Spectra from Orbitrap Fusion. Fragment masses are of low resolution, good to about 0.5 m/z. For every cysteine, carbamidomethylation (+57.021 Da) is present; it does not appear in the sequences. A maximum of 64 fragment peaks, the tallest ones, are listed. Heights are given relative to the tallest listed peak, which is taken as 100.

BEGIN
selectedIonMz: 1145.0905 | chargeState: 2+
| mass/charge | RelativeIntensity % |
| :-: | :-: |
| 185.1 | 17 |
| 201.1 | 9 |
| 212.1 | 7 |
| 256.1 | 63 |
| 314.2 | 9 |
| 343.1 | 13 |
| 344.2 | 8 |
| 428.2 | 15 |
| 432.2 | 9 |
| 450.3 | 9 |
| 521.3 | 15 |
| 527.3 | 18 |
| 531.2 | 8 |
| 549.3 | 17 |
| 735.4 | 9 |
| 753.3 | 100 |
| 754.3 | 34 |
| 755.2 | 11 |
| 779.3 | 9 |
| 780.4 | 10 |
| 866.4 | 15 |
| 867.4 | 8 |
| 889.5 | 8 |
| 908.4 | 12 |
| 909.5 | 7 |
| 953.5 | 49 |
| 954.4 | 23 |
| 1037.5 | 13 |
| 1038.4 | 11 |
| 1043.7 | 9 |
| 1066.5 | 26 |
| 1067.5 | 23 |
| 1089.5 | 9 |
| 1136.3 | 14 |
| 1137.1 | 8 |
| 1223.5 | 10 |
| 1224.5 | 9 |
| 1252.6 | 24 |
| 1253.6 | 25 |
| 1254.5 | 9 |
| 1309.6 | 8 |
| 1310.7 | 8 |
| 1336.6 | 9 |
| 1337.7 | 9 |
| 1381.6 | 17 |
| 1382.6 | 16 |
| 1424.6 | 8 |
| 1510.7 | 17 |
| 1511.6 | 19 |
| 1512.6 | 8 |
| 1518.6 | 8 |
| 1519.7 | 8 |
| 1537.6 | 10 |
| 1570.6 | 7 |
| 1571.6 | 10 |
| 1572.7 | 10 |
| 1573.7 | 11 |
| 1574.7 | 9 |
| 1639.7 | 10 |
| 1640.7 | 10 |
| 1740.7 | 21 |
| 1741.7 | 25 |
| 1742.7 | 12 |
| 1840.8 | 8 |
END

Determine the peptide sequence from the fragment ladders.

Given a precursor m/z of 1145.0905 and a charge of 2+, the neutral mass equals 2288.166 Da.

The y ladder begins at 19.018 (water plus a proton) and is read from the C-terminus:
y? 185.1: +166.1 = a gap of unknown composition
y? 256.1: +71.0 = A
y? 428.2: +172.1 = a gap that could be A + T, or D + G
y? 527.3: +99.1 = V
y? 753.3: +226.0 = a gap that could be E + P, or L/I + L/I
y? 866.4: +113.1 = L/I
y? 953.5: +87.1 = S
y? 1066.5: +113.0 = L/I
y? 1252.6: +186.1 = W
y? 1381.6: +129.0 = E
y? 1510.7: +129.1 = E
y? 1639.7: +129.0 = E
y? 1740.7: +101.0 = T
From the last y ion to the intact peptide (MH+): 548.5 = a gap of unknown composition

Beginning at a proton (1.007), read the b ions from the N-terminus:
b? 450.3: +449.3 = a gap of unknown composition
b? 549.3: +99.0 = V
b? 779.3: +230.0 = a gap that could be D + D, or E + T, or M + V
b? 908.4: +129.1 = E
b? 1037.5: +129.1 = E
b? 1223.5: +186.0 = W
b? 1336.6: +113.1 = L/I

Result: [449.3]VTEEEWLSL[226.0]V[172.1]A[166.1], incomplete where a mass is shown. Leu and Ile weigh the same, so both are written L.

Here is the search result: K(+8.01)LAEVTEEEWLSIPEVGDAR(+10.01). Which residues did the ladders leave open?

K(+8.01)LAE weighs 449.273, for the gap of 449.3.
PE weighs 226.095, for the gap of 226.0.
GD weighs 172.048, for the gap of 172.1.
R(+10.01) weighs 166.109, for the gap of 166.1.
Its calculated mass is 2288.166 Da, and the precursor gives 2288.166.

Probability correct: 99%
Fragment ions:
185.1	y1+
256.1	y2+
428.2	y4+
432.2	b4-H2O+
450.3	b4+
521.3	a5+
527.3	y5+
531.2	b5-H2O+
549.3	b5+
735.4	y7-H2O+
753.3	y7+
754.3	y7+ 13C
779.3	b7+
866.4	y8+
867.4	y8+ 13C
908.4	b8+
909.5	b8+ 13C
953.5	y9+
954.4	y9+ 13C
1037.5	b9+
1066.5	y10+
1136.3	precursor-H2O++
1223.5	b10+
1224.5	b10+ 13C
1252.6	y11+
1336.6	b11+
1337.7	b11+ 13C
1381.6	y12+
1382.6	y12+ 13C
1510.7	y13+
1511.6	y13+ 13C
1639.7	y14+
1640.7	y14+ 13C
1740.7	y15+
1741.7	y15+ 13C